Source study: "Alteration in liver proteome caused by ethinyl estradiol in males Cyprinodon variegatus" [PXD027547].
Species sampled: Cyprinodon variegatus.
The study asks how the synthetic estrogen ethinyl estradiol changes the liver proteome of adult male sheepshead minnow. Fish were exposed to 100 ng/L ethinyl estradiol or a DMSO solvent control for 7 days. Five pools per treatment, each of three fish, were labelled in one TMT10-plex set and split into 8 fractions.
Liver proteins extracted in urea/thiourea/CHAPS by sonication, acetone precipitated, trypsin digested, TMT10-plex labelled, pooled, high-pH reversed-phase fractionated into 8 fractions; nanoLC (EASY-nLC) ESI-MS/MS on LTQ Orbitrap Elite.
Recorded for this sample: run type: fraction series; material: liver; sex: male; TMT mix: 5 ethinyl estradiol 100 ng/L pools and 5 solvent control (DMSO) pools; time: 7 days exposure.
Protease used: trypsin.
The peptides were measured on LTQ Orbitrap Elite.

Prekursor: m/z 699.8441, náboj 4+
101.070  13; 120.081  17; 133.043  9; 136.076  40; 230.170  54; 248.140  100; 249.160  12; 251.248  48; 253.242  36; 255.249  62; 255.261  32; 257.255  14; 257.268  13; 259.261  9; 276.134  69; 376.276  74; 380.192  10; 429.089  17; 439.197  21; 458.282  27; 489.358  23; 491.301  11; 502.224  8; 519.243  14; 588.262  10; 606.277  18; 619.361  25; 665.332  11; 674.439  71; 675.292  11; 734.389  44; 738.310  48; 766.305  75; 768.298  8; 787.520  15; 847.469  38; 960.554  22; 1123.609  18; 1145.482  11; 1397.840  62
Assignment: [TMT6plex]-EC[Carbamidomethyl]SC[Carbamidomethyl]PPGQC[Carbamidomethyl]VANEQYIGQLK[TMT6plex], highly likely
Modifications: a TMT 6/10/11-plex tag on the N-terminus, carbamidomethylation on C2, carbamidomethylation on C4, carbamidomethylation on C9 and a TMT 6/10/11-plex tag on K20
Formula: C112[13C]8H192N30[15N]2O38S3
Calculated monoisotopic mass: 2795.3447 Da
Backbone bonds with an ion: 8 of 19
Residues whose order the peaks leave open: E1-C2, P5-Q8, C9-Y15, G17-Q18
Annotation:
y1	376.276
y2	489.358
y4	674.439
y5	787.520
b2	519.243
b3	606.277
b4	766.305
b8	1145.482
b3-H2O	588.262
a4	738.310
int PPGQ	380.192
Q immonium	101.070
C(cam) immonium	133.043
Y immonium	136.076
tag ion	230.170